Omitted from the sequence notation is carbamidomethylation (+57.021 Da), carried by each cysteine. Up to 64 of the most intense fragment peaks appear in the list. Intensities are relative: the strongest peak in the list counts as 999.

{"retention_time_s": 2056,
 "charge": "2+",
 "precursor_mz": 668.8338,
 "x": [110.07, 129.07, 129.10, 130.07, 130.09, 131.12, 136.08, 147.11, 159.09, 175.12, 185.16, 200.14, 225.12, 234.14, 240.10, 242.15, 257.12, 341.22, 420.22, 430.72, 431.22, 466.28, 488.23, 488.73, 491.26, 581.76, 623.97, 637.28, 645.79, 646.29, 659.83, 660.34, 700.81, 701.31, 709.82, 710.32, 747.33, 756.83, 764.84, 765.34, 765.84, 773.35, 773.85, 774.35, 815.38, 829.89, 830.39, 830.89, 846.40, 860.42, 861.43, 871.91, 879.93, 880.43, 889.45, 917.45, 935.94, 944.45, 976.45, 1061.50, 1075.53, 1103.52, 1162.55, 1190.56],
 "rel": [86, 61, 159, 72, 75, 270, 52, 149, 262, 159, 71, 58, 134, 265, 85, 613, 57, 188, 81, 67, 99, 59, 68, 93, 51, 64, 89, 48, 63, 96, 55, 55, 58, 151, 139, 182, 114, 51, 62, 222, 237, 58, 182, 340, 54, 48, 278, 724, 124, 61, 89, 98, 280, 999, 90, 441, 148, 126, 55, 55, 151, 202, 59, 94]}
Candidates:
* ANRFEEVAWSK [99%]
PTMs: none; Calculated mass: 1335.6571 Da; Precursor mass error: -3.1 ppm; Intensity explained: 24%; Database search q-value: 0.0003; Precursor neutral mass: 1335.653 Da
Assignments: 129.10: y1-H2O, 130.09: y1-NH3, 147.11: y1, 159.09: immonium W, 234.14: y2, 420.22: y3, 491.26: y4, 659.83: precursor-H2O++, 747.33: b6, 846.40: b7, 889.45: a8, 917.45: b8, 1075.53: a9, 1103.52: b9, 1162.55: a10, 1190.56: b10

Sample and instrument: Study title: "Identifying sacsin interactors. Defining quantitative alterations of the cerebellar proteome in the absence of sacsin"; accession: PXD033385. Organisms in this study: Homo sapiens and Mus musculus. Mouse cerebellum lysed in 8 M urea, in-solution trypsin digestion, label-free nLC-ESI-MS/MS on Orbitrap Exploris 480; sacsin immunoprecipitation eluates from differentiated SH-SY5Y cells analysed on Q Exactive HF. Sample conditions: strain: C57BL/6; material: cerebellum; genotype: wild type; extract: whole tissue lysate (8 M urea); method: Orbitrap Exploris 480. Digestion was done with trypsin. The method of fragmentation was HCD.